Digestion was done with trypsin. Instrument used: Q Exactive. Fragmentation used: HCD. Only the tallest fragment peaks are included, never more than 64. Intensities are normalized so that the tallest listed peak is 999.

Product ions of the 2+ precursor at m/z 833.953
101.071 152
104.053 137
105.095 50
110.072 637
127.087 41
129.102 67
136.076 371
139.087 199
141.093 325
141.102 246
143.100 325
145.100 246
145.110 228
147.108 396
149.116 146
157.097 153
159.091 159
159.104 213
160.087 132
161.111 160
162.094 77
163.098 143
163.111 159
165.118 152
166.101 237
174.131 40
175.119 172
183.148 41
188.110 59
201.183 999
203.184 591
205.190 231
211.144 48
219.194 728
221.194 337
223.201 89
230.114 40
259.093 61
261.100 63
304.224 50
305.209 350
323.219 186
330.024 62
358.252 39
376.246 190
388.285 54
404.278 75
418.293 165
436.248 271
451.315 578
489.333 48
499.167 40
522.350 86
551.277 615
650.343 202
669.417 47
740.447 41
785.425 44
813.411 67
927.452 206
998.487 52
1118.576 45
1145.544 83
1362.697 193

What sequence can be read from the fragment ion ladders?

Precursor neutral mass is 1665.891 Da (m/z 833.953, charge state 2+).

Series: y; read from: C-terminus; start: water plus a proton (19.018):
y1 451.315: +432.297 = K(+304.21)
y2 522.350: +71.035 = A
y3 669.417: +147.067 = F
y4 740.447: +71.030 = A
Delta (MH+ - last y): 926.45 = a stretch that the mass alone does not identify

We read the b series from the N-terminus, starting from a proton (1.007):
b1 436.248: +435.241 = M with the terminal +304.21
b2 551.277: +115.029 = D
b3 650.343: +99.066 = V
b4 813.411: +163.068 = Y
b5 927.452: +114.041 = N
b6 998.487: +71.035 = A
b7 1145.544: +147.057 = F
The gap from the last b ion to the whole peptide (MH+, less water) is 503.34, which corresponds to tentatively A + K(+304.21), order unknown

So the match is (itraq8)-MDVYNAFAK(itraq8), and its mass works out to 1665.901 Da.

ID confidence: very high, 99%
Identified fragments: 104.053 -> M immonium | 136.076 -> Y immonium | 305.209 -> tag ion | 436.248 -> b1 | 451.315 -> y1 | 522.350 -> y2 | 551.277 -> b2 | 650.343 -> b3 | 669.417 -> y3 | 740.447 -> y4 | 813.411 -> b4 | 927.452 -> b5 | 998.487 -> b6 | 1145.544 -> b7